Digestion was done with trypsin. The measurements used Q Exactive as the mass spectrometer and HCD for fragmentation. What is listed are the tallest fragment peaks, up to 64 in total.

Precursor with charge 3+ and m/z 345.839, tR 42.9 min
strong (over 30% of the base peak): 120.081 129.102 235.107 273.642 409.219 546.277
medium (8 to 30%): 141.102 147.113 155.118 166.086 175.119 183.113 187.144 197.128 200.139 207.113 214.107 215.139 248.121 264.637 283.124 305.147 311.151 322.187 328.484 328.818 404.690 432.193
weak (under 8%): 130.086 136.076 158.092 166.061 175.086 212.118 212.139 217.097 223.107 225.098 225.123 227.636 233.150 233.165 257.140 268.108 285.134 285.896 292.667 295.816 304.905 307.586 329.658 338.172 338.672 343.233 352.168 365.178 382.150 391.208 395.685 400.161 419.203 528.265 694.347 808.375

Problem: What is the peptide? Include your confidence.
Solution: {"NIDFHSFR": "99%"}

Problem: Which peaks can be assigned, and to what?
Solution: 409.22: y3, 273.64: y4^2+, 546.28: y4, 235.11: int(SF), 120.08: immonium F, 175.12: y1, 404.69: y6^2+, 264.64: y4-H2O^2+, 200.14: a2, 322.19: y2, 207.11: int(SF-CO), 285.13: int(FH), 395.69: y6-H2O^2+, 225.10: int(HS), 158.09: y1-NH3, 257.14: int(FH-CO), 217.10: int(SF-H2O), 338.17: y5-H2O^2+, 400.16: int(DFH), 391.21: y3-H2O, 528.27: y4-H2O, 808.38: y6

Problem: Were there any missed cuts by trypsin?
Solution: Zero.

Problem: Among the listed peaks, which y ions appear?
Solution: y1, y2, y3, y4 and y6.

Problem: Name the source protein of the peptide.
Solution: Glutathione transferase 3 (GTT3, P39996), residues 295 to 302.

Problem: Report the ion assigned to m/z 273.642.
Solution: The peak at m/z 273.642 is y4^2+: the last 4 residues (HSFR), charge 2+.